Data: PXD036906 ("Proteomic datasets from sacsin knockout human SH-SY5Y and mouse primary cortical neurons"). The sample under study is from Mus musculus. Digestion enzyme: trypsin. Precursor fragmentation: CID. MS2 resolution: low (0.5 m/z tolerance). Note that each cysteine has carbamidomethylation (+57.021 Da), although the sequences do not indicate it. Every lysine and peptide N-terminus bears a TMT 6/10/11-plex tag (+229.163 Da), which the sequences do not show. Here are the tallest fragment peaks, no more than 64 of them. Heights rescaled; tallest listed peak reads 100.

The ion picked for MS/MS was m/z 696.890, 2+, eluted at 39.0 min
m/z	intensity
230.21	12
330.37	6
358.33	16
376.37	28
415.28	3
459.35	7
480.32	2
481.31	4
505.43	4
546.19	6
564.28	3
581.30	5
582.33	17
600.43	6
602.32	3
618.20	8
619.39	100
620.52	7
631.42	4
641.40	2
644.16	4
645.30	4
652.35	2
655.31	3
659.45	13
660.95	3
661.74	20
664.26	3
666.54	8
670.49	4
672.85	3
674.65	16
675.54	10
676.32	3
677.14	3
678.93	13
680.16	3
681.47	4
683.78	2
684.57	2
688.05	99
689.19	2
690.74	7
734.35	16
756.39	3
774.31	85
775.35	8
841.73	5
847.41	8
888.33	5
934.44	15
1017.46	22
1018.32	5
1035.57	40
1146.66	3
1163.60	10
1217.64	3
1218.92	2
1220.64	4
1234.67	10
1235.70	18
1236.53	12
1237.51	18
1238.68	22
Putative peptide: QTSLDNEK 0.99
Modifications: only the fixed ones; Formula: C53[13C]8H103N13[15N]2O21; Bond coverage: 7 of 7; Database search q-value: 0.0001; Protein: Protein bicaudal D homolog 2 (Bicd2, Q921C5); Organism: Mus musculus; Observed mass: 1391.765 Da
Explained peaks: 330.37 (a1); 358.33 (b1); 376.37 (y1); 459.35 (b2); 505.43 (y2); 546.19 (b3); 602.32 (y3-NH3); 619.39 (y3); 620.52 (y3 M+1); 631.42 (a4); 641.40 (b4-H2O); 659.45 (b4); 688.05 (precursor-H2O++); 734.35 (y4); 756.39 (b5-H2O); 774.31 (b5); 775.35 (b5 M+1); 847.41 (y5); 888.33 (b6); 934.44 (y6); 1017.46 (b7); 1018.32 (b7 M+1); 1035.57 (y7)